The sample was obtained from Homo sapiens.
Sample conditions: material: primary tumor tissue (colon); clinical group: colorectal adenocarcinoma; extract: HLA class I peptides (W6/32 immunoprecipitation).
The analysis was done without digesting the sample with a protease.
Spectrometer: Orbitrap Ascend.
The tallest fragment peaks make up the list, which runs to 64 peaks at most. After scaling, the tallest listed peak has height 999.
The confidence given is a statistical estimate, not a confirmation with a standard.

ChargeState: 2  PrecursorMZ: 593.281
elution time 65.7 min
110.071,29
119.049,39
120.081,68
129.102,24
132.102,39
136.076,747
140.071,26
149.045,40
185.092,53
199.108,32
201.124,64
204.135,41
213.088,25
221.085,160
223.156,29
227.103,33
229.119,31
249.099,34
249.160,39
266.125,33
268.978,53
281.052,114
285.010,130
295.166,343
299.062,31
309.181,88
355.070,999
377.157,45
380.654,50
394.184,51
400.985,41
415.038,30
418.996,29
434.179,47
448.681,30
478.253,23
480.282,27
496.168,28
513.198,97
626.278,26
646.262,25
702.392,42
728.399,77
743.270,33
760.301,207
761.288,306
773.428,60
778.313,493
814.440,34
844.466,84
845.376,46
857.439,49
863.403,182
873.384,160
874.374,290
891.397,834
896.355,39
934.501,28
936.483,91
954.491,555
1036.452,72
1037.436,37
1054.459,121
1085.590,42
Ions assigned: 132.102 y1 +L, 295.166 y2 +Y, 266.125 b2 +QH, 394.184 b3 +Q, 778.313 b7, 891.397 b8 +I, 1054.459 b9 +Y, 249.099 b2-NH3, 377.157 b3-NH3, 434.179 b4-NH3, 646.262 b6-NH3, 760.301 b7-H2O, 761.288 b7-NH3, 380.654 b7-H2O++, 873.384 b8-H2O, 874.374 b8-NH3, 1036.452 b9-H2O, 1037.436 b9-NH3, 863.403 a8, 185.092 internal-PD-CO, 201.124 internal-DI-CO, 213.088 internal-PD, 229.119 internal-DI, 110.071 H immonium, 136.076 Y immonium
Best hit: QHQGPDDIYL (confident, 99%)
Chemical formula: C52H76N14O18
Calculated mass: 1184.5462 Da
Explained intensity: 56%
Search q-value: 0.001
Taxon: Homo sapiens
Precursor neutral mass: 1184.547 Da
Probably co-isolated: ETPETFYIGK (2+, m/z 592.80): 204.135 y2, 480.282 y4, 728.399 y6, 857.439 y7, 954.491 y8